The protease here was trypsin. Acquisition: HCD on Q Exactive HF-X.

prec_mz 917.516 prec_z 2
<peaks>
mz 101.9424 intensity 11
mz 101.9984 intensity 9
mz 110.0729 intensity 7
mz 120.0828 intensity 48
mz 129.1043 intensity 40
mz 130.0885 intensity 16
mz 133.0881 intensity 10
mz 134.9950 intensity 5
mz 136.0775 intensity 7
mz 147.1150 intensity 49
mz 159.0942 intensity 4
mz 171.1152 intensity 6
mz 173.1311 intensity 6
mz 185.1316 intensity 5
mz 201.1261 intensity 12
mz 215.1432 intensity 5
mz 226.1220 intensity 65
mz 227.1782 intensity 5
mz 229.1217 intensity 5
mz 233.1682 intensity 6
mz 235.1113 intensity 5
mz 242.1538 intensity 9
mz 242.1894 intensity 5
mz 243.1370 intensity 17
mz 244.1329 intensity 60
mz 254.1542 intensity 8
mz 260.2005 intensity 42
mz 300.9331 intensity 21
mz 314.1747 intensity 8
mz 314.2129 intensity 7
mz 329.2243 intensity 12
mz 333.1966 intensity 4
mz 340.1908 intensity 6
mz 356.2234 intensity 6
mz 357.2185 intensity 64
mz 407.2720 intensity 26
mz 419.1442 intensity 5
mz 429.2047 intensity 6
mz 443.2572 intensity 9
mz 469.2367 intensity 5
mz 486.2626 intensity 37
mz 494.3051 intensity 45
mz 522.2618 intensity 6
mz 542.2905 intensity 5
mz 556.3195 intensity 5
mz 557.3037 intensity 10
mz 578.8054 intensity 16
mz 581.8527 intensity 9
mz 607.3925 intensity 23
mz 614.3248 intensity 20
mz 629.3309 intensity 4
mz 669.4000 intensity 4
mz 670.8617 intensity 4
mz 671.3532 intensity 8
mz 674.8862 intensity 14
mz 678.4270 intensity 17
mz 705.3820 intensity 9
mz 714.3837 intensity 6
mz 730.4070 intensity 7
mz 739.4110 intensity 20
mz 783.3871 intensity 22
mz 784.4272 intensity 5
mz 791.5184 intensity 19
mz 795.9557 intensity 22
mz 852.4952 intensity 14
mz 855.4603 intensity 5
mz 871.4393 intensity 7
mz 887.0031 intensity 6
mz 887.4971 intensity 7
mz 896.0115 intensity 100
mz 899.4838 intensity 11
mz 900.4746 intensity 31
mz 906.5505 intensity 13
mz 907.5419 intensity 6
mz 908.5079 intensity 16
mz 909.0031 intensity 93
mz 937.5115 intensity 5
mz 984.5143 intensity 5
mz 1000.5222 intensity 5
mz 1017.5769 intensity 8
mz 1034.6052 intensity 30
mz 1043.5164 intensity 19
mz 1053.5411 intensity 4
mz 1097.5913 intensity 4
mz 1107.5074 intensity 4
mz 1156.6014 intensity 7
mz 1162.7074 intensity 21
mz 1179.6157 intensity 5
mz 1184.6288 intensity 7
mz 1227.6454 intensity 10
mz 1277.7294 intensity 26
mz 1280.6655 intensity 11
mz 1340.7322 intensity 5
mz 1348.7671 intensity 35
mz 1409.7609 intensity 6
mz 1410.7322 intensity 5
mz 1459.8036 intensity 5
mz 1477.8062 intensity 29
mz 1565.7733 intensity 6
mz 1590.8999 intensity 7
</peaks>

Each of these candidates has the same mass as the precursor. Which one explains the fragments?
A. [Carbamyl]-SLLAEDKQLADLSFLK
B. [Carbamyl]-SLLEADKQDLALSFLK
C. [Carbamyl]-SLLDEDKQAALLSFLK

[Carbamyl]-SLLEADKQDLALSFLK, candidate B. Match counts for b and y ions: 21 for A, 29 for B and 19 for C.

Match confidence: 0.85
Peak assignments: 909.0031: precursor-17^2; 226.1220: b2-18; 357.2185: b3; 244.1329: b2; 147.1150: y1; 120.0828: immonium F; 494.3051: y4; 260.2005: y2; 129.1043: y1-18; 486.2626: b4; 1348.7671: y12; 1034.6052: y9; 1477.8062: y13; 407.2720: y3; 1277.7294: y11; 607.3925: y5; 795.9557: y14^2; 1162.7074: y10; 614.3248: b11^2; 739.4110: y13^2; 1043.5164: b9; 791.5184: y7; 243.1370: internal LE; 678.4270: y6; 130.0885: y1-17; 908.5079: precursor-18^2; 578.8054: b10^2; 674.8862: y12^2; 852.4952: y15^2; 906.5505: y8; 201.1261: internal LS; 329.2243: a3; 557.3037: b5; 1227.6454: b11; 581.8527: y10^2; 705.3820: b13-18^2; 1017.5769: y9-17; 314.1747: internal LEA; 1156.6014: b10; 1590.8999: y14; 730.4070: y13-18^2; 714.3837: b13^2; 356.2234: internal LLE; 429.2047: internal LEAD; 1409.7609: b13-18; 522.2618: b9^2; 173.1311: internal LS-28; 1459.8036: y13-18; 1410.7322: b13-17; 242.1894: y2-18; 227.1782: internal LL; 1340.7322: b12; 235.1113: internal SF; 215.1432: internal LE-28; 185.1316: internal LA; 229.1217: internal DL; 670.8617: b12^2